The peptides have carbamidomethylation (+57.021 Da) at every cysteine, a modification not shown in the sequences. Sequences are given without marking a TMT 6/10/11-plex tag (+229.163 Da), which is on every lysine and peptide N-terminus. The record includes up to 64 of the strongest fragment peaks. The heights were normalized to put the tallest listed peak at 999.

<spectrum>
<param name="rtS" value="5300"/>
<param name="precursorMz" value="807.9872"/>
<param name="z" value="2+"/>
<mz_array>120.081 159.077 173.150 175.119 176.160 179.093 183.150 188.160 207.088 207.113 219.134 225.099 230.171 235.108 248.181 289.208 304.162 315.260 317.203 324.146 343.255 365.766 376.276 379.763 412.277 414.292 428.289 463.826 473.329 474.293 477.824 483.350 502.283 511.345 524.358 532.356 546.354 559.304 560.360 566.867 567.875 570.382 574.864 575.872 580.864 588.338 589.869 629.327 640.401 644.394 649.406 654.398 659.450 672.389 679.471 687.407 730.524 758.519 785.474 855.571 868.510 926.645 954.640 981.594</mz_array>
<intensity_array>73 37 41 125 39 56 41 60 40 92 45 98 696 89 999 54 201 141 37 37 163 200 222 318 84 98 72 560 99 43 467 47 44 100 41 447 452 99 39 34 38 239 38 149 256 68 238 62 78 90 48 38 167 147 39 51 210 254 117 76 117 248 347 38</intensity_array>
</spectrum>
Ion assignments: 230.17 [cleaved tag], 289.21 [a1], 317.20 [b1], 376.28 [y1], 473.33 [y2], 474.29 [a3], 502.28 [b3], 559.30 [b4], 570.38 [y3], 644.39 [a5], 672.39 [b5], 785.47 [b6], 868.51 [b7-CH4SO], 981.59 [b8-CH4SO]
Sequence: SANGLLM[Oxidation]LPPK (90%)
Modifications: oxidation on M7
Monoisotopic mass: 1613.9580 Da
Share of listed intensity explained: 21%
Cleavages seen: 8 of 10
Source protein: Gephyrin (Gphn, Q8BUV3)
Position in protein: 738-748
Species: Mus musculus
Order taken from the database: A2-N3, M7-L8

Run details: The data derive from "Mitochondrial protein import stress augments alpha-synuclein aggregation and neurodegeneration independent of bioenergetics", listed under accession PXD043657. The sample under study is from Mus musculus. Recorded for this sample: material: spinal cord, Triton X-100 insoluble fraction; extract: 0.5% Triton X-100 insoluble fraction. For digestion, trypsin was used. What were the spectra measured on? Orbitrap Fusion Lumos.